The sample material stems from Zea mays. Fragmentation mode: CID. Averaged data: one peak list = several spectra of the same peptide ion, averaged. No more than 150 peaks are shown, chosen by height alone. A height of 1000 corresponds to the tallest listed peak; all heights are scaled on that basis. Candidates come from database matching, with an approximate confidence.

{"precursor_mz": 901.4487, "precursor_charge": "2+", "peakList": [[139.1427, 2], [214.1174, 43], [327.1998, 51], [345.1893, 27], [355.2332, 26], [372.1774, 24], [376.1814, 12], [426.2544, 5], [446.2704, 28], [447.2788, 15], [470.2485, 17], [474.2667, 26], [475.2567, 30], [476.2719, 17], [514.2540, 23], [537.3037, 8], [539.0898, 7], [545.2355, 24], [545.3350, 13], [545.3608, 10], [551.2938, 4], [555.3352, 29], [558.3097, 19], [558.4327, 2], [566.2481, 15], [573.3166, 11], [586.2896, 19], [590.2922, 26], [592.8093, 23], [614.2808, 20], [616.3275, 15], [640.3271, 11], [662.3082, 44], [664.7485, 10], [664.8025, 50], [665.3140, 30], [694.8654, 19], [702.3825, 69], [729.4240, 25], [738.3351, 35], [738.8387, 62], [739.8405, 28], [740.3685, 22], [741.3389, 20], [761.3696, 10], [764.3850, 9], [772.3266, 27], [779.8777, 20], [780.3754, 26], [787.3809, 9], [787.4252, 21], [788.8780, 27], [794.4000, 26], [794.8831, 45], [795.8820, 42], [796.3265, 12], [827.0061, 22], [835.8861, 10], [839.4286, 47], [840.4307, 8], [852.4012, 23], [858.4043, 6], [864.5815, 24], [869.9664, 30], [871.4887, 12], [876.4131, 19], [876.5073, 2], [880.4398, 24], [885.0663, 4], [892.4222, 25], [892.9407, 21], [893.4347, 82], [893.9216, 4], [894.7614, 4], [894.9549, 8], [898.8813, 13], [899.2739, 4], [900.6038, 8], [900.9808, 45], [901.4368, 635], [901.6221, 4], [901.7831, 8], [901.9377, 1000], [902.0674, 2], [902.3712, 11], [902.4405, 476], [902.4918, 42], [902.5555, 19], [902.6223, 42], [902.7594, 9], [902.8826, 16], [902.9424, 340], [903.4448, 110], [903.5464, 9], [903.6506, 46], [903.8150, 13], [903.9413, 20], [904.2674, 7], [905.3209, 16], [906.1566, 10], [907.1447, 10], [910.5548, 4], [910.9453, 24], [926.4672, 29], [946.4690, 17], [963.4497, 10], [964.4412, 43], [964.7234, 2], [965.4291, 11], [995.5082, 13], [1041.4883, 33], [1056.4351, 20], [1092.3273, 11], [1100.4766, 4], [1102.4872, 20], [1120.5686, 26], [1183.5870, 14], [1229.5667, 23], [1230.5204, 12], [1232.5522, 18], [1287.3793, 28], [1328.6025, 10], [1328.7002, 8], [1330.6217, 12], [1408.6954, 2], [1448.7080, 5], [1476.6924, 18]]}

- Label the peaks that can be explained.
  662.3082 (y5), 761.3696 (y6 +V), 876.4131 (y7 +D), 963.4497 (y8 +S), 1100.4766 (y9 +H), 1229.5667 (y10 +E), 1328.6025 (y11 +V), 664.8025 (y11++), 738.3351 (y12++ +F), 794.8831 (y13++ +L), 214.1174 (b2 +VN), 327.1998 (b3 +L), 474.2667 (b4 +F), 573.3166 (b5 +V), 702.3825 (b6 +E), 839.4286 (b7 +H), 926.4672 (b8 +S), 1041.4883 (b9 +D), 514.2540 (y4-NH3), 858.4043 (y7-H2O), 555.3352 (b5-H2O), 741.3389 (b13-NH3++), 446.2704 (a4), 545.3350 (a5), 892.4222 (precursor-H2O++), 892.9407 (precursor-NH3++), 901.4368 (precursor++), 376.1814 (int FVE), 447.2788 (a4 isotope), 665.3140 (y11++ isotope), 840.4307 (b7 isotope), 901.9377 (precursor++ isotope), 902.4405 (precursor++ 2nd isotope)

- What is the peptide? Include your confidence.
  VNLFVEHSDVMNLER 99%

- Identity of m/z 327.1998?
  It is b3 at m/z 327.1998: the first 3 residues (VNL), charge 1+.

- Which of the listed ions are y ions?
  y5, y6, y7, y8, y9, y10, y11, y12 and y13.

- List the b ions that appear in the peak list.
  b2, b3, b4, b5, b6, b7, b8 and b9.